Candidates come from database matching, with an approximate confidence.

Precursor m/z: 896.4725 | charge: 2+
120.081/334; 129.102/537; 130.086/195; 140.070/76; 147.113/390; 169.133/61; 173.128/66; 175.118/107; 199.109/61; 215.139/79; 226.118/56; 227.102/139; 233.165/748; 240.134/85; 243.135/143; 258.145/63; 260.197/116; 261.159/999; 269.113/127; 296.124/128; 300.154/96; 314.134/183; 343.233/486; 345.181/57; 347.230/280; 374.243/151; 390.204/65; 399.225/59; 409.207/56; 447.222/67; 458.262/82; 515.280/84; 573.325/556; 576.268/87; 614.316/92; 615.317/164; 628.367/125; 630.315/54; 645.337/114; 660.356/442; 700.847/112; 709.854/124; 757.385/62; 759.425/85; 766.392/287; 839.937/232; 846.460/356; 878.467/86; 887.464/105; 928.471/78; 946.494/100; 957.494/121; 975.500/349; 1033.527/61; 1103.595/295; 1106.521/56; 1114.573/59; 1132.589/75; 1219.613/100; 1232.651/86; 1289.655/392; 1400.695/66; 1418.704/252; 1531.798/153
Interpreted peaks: 147.113 -> y(1) | 260.197 -> y(2) | 347.230 -> y(3) | 573.325 -> y(5) | 660.356 -> y(6) | 759.425 -> y(7) | 846.460 -> y(8) | 975.500 -> y(9) | 1103.595 -> y(10) | 1232.651 -> y(11) | 1289.655 -> y(12) | 645.337 -> y(12)++ | 1418.704 -> y(13) | 709.854 -> y(13)++ | 1531.798 -> y(14) | 766.392 -> y(14)++ | 839.937 -> y(15)++ | 261.159 -> b(2) | 374.243 -> b(3) | 946.494 -> b(8) | 1033.527 -> b(9) | 1132.589 -> b(10) | 1219.613 -> b(11) | 129.102 -> y(1)-H2O | 130.086 -> y(1)-NH3 | 458.262 -> y(4)-H2O | 957.494 -> y(9)-H2O | 1400.695 -> y(13)-H2O | 700.847 -> y(13)-H2O++ | 757.385 -> y(14)-H2O++ | 928.471 -> b(8)-H2O | 1114.573 -> b(10)-H2O | 233.165 -> a(2) | 887.464 -> precursor-H2O++ | 199.109 -> internal PE-CO | 215.139 -> internal LE-CO | 227.102 -> internal PE | 240.134 -> internal EK-H2O | 243.135 -> internal LE | 258.145 -> internal EK | 296.124 -> internal SPE-H2O | 300.154 -> internal LEG | 314.134 -> internal SPE | 390.204 -> internal FLE | 447.222 -> internal FLEG | 120.081 -> imm F
Match: LFLEGEKESVSPESLK
Est. probability: 0.99
Other candidates: nothing close
Formula: C80H130N18O28 | Error: +0.1 ppm | Explained intensity: 83%

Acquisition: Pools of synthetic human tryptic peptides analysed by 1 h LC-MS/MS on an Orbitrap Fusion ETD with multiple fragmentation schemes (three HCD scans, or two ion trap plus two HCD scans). Conditions of this sample: run type: standard. The technique used to fragment the peptides was HCD. These are synthetic peptides, not a digest.